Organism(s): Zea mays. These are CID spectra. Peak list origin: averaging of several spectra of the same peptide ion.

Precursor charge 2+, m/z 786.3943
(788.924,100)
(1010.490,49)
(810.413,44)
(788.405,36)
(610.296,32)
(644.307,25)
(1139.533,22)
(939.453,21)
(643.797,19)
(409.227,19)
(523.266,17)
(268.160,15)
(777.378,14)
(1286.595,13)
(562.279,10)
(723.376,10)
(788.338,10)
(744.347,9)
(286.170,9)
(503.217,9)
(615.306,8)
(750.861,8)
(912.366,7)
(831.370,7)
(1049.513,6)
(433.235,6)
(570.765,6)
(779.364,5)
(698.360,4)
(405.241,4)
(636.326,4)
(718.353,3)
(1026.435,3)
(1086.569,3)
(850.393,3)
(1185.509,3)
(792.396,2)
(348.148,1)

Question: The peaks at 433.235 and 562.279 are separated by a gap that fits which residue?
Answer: gap=129.044; residue=glutamate (E); residue mass=129.043

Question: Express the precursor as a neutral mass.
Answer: Neutral mass = 2 × (m/z − 1.00728) = 1570.774 Da.

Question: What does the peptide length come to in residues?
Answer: 14 amino acid residues.

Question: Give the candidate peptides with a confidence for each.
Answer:
1. ATIFEAESLSNPHR: 99%

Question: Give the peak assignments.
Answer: 409.227 y3, 523.266 y4, 610.296 y5, 723.376 y6, 810.413 y7, 939.453 y8, 1010.490 y9, 1139.533 y10, 1286.595 y11, 643.797 y11++, 750.861 y13++, 286.170 b3, 433.235 b4, 562.279 b5, 1049.513 b10, 792.396 y7-H2O, 268.160 b3-H2O, 615.306 b6-H2O, 744.347 b7-H2O, 831.370 b8-H2O, 405.241 a4, 777.378 precursor-H2O++, 348.148 internal-FEA, 644.307 y11++ isotope

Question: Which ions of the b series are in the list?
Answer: b3, b4, b5 and b10.

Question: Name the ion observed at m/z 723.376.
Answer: What appears at m/z 723.376 is y6, namely the last 6 residues (LSNPHR), charge 1+.

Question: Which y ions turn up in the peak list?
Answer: y3, y4, y5, y6, y7, y8, y9, y10, y11 and y13.

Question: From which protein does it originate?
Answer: Phospholipase D alpha 1 (PLD1, Q43270), residues 12 to 25.